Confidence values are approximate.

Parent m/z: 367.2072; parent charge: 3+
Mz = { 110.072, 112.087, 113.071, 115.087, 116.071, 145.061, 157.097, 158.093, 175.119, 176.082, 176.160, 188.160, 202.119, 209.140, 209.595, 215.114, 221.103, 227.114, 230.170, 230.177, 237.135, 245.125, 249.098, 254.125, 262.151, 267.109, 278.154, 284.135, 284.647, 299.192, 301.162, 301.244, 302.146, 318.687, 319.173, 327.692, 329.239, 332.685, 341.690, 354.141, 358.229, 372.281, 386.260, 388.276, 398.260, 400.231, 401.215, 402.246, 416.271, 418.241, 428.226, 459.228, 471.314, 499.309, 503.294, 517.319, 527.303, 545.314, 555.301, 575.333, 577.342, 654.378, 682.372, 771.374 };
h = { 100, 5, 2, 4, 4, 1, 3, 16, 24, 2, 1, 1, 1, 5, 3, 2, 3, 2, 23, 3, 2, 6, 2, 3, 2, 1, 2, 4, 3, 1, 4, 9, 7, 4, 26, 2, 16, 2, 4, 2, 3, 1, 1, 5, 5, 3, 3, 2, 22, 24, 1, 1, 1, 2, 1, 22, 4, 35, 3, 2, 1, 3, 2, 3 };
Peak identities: {"y1 +R": 175.119, "y2 +S": 262.151, "y3 +G": 319.173, "y4 +V": 418.241, "y5 +H": 555.301, "y5++": 278.154, "y7 +SE": 771.374, "b1 +(tmt)-V": 329.239, "b2 +S": 416.271, "b3 +E": 545.314, "b4 +H": 682.372, "b4++": 341.690, "y1-NH3": 158.093, "y2-NH3": 245.125, "y3-H2O": 301.162, "y3-NH3": 302.146, "y4-H2O": 400.231, "y4-NH3": 401.215, "b2-H2O": 398.260, "b3-H2O": 527.303, "b4-H2O++": 332.685, "a1": 301.244, "a2": 388.276, "a3": 517.319, "a4": 654.378, "internal GS": 145.061, "internal VG": 157.097, "internal HV-CO": 209.140, "internal HV": 237.135, "internal EH-H2O": 249.098, "internal EH": 267.109, "internal SEH": 354.141, "imm H": 110.072, "imm R-NH3": 112.087, "whole tag": 230.170}
Best hit: (tmt)-VSEHVGSR
Chance of being right: 0.99
Lower-ranked matches: none
PTMs: a TMT 6/10/11-plex tag on the N-terminus | Error: +1.2 ppm | Share of listed intensity explained: 86% | Bond coverage: 7 of 7 | Residues the ladder does not order: none

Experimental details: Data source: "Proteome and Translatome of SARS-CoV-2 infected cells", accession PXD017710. Derived from Homo sapiens. Proteolysis: trypsin. Instrument used: Q Exactive HF. Fragmentation used: HCD.